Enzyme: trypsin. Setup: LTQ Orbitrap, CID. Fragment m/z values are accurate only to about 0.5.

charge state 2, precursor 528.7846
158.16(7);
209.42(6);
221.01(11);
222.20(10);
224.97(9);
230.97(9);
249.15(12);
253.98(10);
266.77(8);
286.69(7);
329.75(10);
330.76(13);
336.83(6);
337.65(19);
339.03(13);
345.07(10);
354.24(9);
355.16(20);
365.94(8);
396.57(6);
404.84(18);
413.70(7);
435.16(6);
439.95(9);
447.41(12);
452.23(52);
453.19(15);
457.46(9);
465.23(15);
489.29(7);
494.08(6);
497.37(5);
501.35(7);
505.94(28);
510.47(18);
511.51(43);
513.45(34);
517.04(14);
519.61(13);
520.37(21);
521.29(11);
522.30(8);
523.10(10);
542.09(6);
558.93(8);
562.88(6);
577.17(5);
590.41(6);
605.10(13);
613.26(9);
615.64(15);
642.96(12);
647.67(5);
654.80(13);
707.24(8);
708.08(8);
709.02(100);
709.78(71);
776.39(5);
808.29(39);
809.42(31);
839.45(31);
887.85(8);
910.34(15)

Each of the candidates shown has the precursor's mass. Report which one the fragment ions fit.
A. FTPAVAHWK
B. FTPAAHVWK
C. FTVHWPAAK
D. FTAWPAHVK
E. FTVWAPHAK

E, namely FTVWAPHAK.

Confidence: 99%
Assigned peaks: a2 221.01; b2-18 230.97; b2 249.15; y3 355.16; y7^2 404.84; y4-17 435.16; y4 452.23; y4 isotope 453.19; p-18^2 519.61; y5 523.10; a5 577.17; b5 605.10; y6 709.02; y7 808.29; b7 839.45; b8 910.34